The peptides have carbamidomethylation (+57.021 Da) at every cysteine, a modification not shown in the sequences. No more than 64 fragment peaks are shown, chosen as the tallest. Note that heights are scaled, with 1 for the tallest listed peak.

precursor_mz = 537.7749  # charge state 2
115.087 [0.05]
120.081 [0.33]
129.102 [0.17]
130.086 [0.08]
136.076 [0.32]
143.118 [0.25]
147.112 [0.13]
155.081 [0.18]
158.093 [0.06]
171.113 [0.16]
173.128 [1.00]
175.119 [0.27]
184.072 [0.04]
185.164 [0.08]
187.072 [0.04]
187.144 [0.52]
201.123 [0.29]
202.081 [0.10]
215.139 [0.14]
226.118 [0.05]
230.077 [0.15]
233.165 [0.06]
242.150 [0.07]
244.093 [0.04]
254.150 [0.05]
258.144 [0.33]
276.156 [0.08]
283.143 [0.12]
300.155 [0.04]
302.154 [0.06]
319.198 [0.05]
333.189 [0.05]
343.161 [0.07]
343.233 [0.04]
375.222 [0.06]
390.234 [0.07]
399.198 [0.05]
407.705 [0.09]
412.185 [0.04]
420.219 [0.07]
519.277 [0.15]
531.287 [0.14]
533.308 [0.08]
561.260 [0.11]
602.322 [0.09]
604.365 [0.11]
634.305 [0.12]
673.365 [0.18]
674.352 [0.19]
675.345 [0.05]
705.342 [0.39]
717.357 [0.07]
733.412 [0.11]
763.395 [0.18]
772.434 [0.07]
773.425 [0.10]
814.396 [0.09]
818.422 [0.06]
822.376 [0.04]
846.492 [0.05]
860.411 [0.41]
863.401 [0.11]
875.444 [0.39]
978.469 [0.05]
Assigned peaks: 175.119 [y1+ +R]; 561.260 [y5+]; 674.352 [y6+ +L]; 860.411 [y8+ +GE]; 215.139 [b2+ +TL]; 158.093 [y1-NH3+]; 254.150 [b3-H2O+]; 187.144 [a2+]
Proposed peptides:
- TLGELAEADR [90%]
Modified residues: none | Theoretical neutral mass: 1073.5353 Da | Precursor error: -0.1 ppm | Share of listed intensity explained: 19% | Cleavages seen: 4 of 9
Another precursor seems to contribute: NDLETIATAK [z=2] - 147.112 [y1+]; 230.077 [b2+]; 319.198 [y3+]; 343.161 [b3+]; 390.234 [y4+]; 604.365 [y6+]; 733.412 [y7+]; 846.492 [y8+]

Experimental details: In terms of species, the sample is from Cupriavidus metallidurans CH34. Experimental condition: medium: Tris-buffered mineral salt medium with sodium gluconate. The protein sample was treated with trypsin for digestion. Note that the data were acquired on Orbitrap Exploris 480 with HCD fragmentation.